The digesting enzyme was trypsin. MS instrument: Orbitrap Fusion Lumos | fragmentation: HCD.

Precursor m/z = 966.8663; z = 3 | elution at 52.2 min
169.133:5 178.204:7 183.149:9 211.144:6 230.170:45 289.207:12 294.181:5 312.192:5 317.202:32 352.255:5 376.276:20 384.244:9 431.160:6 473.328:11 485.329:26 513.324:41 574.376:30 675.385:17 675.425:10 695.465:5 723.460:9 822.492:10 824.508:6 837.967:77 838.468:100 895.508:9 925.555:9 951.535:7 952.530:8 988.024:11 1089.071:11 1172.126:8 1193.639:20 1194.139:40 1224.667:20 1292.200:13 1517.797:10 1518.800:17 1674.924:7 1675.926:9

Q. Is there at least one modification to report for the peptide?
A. Yes (a TMT 6/10/11-plex tag on the N-terminus and a TMT 6/10/11-plex tag on K22).

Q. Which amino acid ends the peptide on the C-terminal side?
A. Lysine, symbol K.

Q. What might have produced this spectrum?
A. {"[TMT6plex]-SPVPITTPSDPIDREIEFTPTK[TMT6plex]": 0.99}

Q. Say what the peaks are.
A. 183.15 is PI-CO internal, 211.14 is PI internal, 230.17 is cleaved tag, 289.21 is a1, 294.18 is PVP internal, 312.19 is PIT internal, 317.20 is b1, 376.28 is y1, 485.33 is a3, 513.32 is b3, 574.38 is y3, 675.39 is y9^2+, 675.43 is y4, 695.47 is a5, 723.46 is b5, 822.49 is y5, 824.51 is b6, 837.97 is y12^2+, 838.47 is y12^2+ isotope, 925.56 is b7, 951.54 is y6, 952.53 is y6 isotope, 1224.67 is b10, 1674.92 is y12, 1675.93 is y12 isotope